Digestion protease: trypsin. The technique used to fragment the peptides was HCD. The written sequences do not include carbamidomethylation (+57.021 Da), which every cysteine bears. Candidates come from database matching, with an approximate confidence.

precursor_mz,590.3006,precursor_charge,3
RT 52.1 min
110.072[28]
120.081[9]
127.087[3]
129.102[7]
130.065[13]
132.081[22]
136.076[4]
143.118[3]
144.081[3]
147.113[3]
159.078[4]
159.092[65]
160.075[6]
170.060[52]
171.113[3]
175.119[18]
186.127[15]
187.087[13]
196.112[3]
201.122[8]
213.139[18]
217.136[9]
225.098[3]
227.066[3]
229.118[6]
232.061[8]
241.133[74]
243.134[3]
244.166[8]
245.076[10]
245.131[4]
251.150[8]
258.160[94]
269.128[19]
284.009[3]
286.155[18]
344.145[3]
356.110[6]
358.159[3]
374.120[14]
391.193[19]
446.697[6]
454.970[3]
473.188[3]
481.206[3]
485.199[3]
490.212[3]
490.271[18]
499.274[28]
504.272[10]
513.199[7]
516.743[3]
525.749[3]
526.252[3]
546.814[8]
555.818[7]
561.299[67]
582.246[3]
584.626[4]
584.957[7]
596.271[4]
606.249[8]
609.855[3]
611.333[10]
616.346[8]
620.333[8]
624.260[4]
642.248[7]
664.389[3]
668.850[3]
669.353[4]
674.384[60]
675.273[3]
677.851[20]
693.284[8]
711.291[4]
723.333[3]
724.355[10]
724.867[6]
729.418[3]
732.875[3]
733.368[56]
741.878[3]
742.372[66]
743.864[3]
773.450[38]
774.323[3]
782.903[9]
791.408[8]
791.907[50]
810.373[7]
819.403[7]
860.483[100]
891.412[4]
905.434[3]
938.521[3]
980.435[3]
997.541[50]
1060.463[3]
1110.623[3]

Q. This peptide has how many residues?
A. 15 amino acid residues.

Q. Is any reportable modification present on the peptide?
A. Yes, as follows: deamidation on Q3.

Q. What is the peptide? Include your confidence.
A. WVQ[Deamidated]DELHSVLGLSER - high, 99%

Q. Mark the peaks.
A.
- 110.072: imm(H)
- 143.118: internal LG-CO
- 159.092: imm(W)
- 171.113: internal LG
- 175.119: y1
- 201.122: internal LS
- 225.098: internal HS
- 229.118: internal VQ[Deamidated]
- 243.134: internal EL
- 245.076: internal Q[Deamidated]D
- 251.150: internal LH
- 258.160: a2
- 286.155: b2
- 344.145: internal VQ[Deamidated]D
- 356.110: internal Q[Deamidated]DE-H2O
- 358.159: internal DEL
- 374.120: internal Q[Deamidated]DE
- 391.193: y3
- 446.697: b7-NH3²⁺
- 473.188: internal VQ[Deamidated]DE
- 490.212: b8-NH3²⁺
- 490.271: y9-H2O²⁺
- 499.274: y9²⁺
- 504.272: y4
- 513.199: b4-NH3
- 546.814: y10-H2O²⁺
- 555.818: y10²⁺
- 561.299: y5
- 584.626: prec-NH3³⁺
- 584.957: prec-NH3³⁺ 13C
- 611.333: y11-H2O²⁺
- 620.333: y11²⁺
- 668.850: y12-H2O²⁺
- 669.353: y12-H2O²⁺ 13C
- 674.384: y6
- 677.851: y12²⁺
- 733.368: b13²⁺
- 742.372: y13²⁺
- 773.450: y7
- 782.903: y14-H2O²⁺
- 791.907: y14²⁺
- 860.483: y8
- 997.541: y9
- 1110.623: y10

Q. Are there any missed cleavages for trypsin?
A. Count: 0.

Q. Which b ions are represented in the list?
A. b2 and b13.

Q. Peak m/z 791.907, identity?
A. The ion y14²⁺ accounts for m/z 791.907: the last 14 residues (VQDELHSVLGLSER), charge 2+.